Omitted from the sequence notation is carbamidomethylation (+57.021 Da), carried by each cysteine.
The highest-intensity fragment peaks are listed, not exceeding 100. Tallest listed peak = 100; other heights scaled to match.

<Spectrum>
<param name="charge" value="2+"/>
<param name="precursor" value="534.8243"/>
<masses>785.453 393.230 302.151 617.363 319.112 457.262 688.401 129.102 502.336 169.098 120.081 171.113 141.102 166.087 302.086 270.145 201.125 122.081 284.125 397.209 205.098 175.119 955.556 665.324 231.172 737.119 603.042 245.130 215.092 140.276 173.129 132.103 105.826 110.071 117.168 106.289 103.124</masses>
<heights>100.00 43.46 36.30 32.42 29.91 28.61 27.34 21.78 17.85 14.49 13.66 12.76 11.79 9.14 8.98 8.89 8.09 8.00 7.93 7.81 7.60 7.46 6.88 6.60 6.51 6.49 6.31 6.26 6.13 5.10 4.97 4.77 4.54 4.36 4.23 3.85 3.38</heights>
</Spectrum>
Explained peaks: 785.453: y7 | 393.230: y7 2+ | 617.363: y5 | 688.401: y6 | 502.336: y4 | 169.098: int. PA | 171.113: b2 | 141.102: int. PA-CO | 284.125: int. PAD | 397.209: int. IPAD | 175.119: y1 | 955.556: y9
Candidates, best first:
1. LGIPADLITR | 99%
Modified residues: none | Chemical formula: C48H85N13O14 | Matched intensity: 53% | Cleavages seen: 7 of 9 | Specificity: one end was not made by the enzyme | Order not fixed by the main ion series: L7-T9

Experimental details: In terms of species, the sample is from Caenorhabditis elegans. Conditions of this sample: strain: syp-4::ha(ie29); gfp::cosa-1(meIs8); genotype: HA-tagged SYP-4, GFP-tagged COSA-1; material: meiotic nuclei from germline; time: young adult (48 hours after L1); medium: peptone-enriched nematode growth medium with E. coli OP50; treatment: bait: anti-HA antibody (SYP-4::HA); extract: anti-HA immunoprecipitation, in-gel digestion. The peptides come from proteins digested with chymotrypsin.